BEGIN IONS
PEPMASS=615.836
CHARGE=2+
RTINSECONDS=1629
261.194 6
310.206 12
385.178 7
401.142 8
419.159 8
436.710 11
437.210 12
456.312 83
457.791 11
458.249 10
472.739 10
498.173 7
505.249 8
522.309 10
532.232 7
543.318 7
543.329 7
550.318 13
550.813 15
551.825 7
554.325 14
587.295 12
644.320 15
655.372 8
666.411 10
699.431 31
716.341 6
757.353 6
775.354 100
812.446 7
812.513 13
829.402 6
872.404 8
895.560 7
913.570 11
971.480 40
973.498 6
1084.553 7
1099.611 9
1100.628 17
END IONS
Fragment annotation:
y4 456.312
y6 +KD 699.431
y7 +L 812.513
y8 +T 913.570
y10 +GE 1099.611
y10²⁺ 550.318
b4 419.159
b5 +L 532.232
b7 +KD 775.354
b8 +P 872.404
b8²⁺ 436.710
b9 +V 971.480
b10 +I 1084.553
y8-H2O 895.560
b4-H2O 401.142
b7-H2O 757.353
int. PVI 310.206
b8²⁺+i 437.210
Sequences that fit:
1) MGETLKDPVIK: 0.99
Modified residues: none
Matched intensity: 65%
Backbone bonds with an ion: 8 of 10
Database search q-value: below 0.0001
Termini: one end was not made by the enzyme
Order taken from the database: G2-E3, K6-D7

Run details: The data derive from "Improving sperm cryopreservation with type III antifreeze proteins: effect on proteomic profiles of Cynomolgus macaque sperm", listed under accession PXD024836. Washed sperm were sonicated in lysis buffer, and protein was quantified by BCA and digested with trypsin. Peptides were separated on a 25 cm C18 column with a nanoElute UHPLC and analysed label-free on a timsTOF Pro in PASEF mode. The sample: organism: Macaca fascicularis; material: sperm. The sample was digested using trypsin. The instrument in this experiment was timsTOF Pro.